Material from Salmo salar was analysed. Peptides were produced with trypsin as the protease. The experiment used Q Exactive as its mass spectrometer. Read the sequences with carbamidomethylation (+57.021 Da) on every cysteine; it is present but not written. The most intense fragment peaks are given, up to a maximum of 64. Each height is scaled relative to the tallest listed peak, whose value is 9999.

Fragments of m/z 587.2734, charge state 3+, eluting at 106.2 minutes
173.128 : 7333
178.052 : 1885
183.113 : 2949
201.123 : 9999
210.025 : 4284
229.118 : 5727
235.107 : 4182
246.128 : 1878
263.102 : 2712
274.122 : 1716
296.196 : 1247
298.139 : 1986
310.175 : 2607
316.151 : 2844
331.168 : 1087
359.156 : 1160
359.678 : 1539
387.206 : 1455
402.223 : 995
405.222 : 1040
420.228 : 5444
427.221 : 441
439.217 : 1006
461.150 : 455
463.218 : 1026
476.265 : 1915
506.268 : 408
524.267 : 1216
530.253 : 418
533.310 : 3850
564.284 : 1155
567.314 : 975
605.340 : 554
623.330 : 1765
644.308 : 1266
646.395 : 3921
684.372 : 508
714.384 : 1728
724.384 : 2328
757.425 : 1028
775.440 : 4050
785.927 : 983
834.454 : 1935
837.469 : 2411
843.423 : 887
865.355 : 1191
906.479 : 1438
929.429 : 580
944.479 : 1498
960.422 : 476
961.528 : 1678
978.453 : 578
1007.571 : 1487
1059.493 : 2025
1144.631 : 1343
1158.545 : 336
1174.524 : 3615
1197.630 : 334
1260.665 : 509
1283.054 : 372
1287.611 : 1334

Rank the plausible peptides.
FDVTGSCSMELLCIK
Confidence: 0.99

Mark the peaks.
{"235.11": "a2", "263.10": "b2", "298.14": "internal-DVT-H2O", "316.15": "internal-DVT", "387.21": "internal-LLC", "420.23": "y3", "463.22": "b4", "533.31": "y4", "646.40": "y5", "757.43": "y6-H2O", "775.44": "y6", "906.48": "y7"}